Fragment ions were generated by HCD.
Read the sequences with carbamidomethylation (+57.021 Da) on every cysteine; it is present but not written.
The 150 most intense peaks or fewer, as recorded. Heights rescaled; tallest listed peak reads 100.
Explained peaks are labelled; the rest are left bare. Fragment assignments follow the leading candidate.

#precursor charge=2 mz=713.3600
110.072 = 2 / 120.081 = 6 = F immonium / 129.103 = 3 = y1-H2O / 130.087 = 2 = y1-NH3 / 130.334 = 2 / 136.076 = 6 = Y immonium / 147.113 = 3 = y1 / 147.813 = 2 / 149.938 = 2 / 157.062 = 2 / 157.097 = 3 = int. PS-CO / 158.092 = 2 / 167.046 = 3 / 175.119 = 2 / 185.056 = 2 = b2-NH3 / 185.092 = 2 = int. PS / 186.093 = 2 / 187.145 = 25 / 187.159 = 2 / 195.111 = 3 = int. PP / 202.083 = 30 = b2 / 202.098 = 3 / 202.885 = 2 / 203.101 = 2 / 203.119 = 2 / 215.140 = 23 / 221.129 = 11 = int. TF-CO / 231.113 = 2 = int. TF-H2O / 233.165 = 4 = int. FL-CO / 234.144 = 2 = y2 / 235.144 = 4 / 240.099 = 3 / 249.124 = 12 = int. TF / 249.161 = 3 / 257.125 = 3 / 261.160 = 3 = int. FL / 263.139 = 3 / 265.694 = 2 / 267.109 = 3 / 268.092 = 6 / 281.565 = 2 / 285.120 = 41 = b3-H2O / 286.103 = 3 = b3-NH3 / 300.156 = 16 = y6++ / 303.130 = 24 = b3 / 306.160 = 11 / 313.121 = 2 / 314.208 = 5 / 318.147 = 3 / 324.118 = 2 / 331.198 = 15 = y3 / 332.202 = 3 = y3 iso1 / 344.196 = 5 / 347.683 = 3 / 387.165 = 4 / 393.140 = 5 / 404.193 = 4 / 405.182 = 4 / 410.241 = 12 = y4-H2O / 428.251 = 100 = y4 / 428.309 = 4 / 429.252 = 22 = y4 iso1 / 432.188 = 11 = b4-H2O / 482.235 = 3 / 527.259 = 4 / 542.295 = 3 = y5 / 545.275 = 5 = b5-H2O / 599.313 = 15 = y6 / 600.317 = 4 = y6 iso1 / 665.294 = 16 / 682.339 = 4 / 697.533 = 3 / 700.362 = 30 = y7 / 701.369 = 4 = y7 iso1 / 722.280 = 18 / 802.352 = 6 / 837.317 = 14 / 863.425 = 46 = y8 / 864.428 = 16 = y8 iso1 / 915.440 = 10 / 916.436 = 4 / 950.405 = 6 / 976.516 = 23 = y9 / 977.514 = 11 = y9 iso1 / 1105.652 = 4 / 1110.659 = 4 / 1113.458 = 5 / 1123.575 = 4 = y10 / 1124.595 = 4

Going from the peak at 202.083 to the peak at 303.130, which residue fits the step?
A gap of 101.047 fits threonine (T), residue mass 101.048.

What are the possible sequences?
SNTFLYTGNPPSK, 0.90

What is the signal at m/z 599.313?
m/z 599.313 is identified as y6, representing the last 6 residues (GNPPSK), charge 1+.

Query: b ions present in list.
b2 and b3.

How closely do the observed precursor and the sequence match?
The deviation from the calculated m/z of 713.3541 is +8.3 ppm.